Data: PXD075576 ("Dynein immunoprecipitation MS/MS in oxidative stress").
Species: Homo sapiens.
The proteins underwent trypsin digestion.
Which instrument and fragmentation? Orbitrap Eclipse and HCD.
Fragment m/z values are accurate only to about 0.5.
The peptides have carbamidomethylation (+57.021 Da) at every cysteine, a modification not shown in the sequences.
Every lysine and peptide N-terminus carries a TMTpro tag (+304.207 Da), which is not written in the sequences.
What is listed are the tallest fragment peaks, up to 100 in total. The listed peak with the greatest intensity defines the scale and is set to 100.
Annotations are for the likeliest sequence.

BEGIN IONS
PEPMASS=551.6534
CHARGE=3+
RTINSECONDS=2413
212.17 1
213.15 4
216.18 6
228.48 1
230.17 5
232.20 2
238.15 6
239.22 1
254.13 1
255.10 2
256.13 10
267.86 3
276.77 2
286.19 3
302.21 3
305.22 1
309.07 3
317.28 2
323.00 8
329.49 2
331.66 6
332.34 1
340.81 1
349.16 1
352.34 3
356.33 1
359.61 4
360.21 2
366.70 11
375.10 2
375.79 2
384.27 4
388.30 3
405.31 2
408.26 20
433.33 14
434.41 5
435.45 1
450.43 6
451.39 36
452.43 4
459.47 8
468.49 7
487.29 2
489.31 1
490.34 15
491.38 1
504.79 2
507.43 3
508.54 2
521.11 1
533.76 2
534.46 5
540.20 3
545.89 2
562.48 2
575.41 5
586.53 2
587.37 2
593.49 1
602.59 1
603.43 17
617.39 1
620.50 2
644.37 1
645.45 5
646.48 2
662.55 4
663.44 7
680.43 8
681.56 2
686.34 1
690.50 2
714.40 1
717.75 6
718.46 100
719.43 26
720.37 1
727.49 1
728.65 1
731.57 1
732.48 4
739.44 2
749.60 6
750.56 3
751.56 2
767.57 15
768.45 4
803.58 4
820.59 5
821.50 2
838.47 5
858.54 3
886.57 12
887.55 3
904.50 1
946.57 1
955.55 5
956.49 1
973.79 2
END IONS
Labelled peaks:
451.39,y1+ +K
680.43,y3+ +QT
767.57,y4+ +S
838.47,y5+ +A
468.49,y6++ +P
433.33,b1+ +Q
490.34,b2+ +G
603.43,b3+ +L
718.46,b4+ +D
408.26,b5++ +P
886.57,b6+ +A
487.29,b7++ +S
663.44,y3-NH3+
459.47,y6-H2O++
955.55,b7-H2O+
575.41,a3+
452.43,y1+ iso1
491.38,b2+ iso1
681.56,y3+ iso1
719.43,b4+ iso1
768.45,y4+ iso1
887.55,b6+ iso1
956.49,b7-H2O+ iso1
Suggested sequence: QGLDPASQTK
Confidence in the match: 99%
Mass error: -0.4 ppm; Matched intensity: 60%; Bond coverage: 8 of 9; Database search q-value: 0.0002; Observed mass: 1651.938 Da